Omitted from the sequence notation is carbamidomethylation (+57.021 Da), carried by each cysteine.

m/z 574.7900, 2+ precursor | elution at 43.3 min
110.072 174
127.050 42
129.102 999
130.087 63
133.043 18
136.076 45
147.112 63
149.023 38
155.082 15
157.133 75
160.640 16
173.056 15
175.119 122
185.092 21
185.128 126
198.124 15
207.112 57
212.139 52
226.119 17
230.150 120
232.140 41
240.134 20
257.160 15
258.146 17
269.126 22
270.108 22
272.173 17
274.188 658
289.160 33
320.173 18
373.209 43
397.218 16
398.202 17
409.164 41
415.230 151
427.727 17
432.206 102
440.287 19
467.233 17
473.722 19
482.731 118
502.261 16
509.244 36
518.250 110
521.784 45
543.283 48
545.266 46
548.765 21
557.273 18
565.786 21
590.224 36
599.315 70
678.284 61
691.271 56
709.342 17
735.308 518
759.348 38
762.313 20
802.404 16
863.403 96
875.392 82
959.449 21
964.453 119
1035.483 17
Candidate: LATKGCEDVR (0.99)
Modified residues: only the fixed ones
Molecular formula: C46H81N15O17S
Calculated monoisotopic mass: 1147.5656 Da
Error: -0.1 ppm
Explained intensity: 49%
Bond coverage: 8 of 9
Protein: Acrosin-binding protein (ACRBP, Q8NEB7)
Residues: 446-455
Organism: Homo sapiens
Precursor neutral mass: 1147.565 Da
Stretches of unproven order: E7-D8
Fragment matches:
133.043 C(cam) immonium
157.133 a2
175.119 y1
185.128 b2
212.139 internal TK-H2O
230.150 internal TK
257.160 y2-NH3
274.188 y2
432.206 y7^2
473.722 y8-H2O^2
482.731 y8^2
509.244 y9-H2O^2
518.250 y4
565.786 parent-H2O^2
678.284 y5
735.308 y6
863.403 y7
875.392 b8
964.453 y8
1035.483 y9

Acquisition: Origin (species): Homo sapiens. The sample: material: ejaculated spermatozoa. The digesting enzyme was trypsin. Fragmented by HCD.